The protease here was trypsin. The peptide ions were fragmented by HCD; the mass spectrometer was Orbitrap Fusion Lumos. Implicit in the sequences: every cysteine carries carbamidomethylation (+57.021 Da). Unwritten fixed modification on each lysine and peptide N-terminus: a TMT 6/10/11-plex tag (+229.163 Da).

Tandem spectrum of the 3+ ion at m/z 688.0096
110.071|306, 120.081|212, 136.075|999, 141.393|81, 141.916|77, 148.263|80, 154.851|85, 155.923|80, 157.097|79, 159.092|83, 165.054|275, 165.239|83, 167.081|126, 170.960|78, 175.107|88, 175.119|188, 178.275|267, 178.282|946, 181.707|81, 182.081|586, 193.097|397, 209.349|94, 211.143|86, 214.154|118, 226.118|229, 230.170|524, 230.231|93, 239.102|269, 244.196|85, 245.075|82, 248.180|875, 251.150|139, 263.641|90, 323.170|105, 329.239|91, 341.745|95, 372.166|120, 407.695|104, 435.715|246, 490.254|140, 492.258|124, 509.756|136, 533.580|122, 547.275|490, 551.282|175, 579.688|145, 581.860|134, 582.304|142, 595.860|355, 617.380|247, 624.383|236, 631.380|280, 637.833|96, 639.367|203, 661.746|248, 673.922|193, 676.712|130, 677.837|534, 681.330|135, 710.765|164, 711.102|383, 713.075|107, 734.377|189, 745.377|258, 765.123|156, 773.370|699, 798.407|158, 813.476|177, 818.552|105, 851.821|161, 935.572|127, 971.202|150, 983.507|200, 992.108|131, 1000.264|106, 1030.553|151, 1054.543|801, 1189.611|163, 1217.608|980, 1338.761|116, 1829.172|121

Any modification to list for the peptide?
No.

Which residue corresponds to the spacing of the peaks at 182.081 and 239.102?
Between the peaks lies a gap of 57.021, matching glycine (G), for which the residue mass is 57.021.

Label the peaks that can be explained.
y1 +Y: 182.081
y2 +G: 239.102
b2 +EM: 490.254
b3 +G: 547.275
b5 +PE: 773.370
b7 +PL: 983.507
b8 +A: 1054.543
b9 +Y: 1217.608
b10^2 +H: 677.837
b11^2 +I: 734.377
b12^2 +Q: 798.407
a5: 745.377
a9: 1189.611
int. AYH: 372.166
int. PLAYH: 582.304
Imm-H: 110.071
Imm-Y: 136.075
tag ion: 230.170

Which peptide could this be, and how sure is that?
EMGPEPLAYHIQEVGY
Estimated probability: 99%

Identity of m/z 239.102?
m/z: 239.102 | Ion: y2 | Description: the last 2 residues (GY), charge 1+

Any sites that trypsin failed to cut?
None were missed.

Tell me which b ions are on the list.
b2, b3, b5, b7, b8, b9, b10, b11 and b12.

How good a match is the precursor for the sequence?
Expected m/z 688.0099; deviation -0.5 ppm.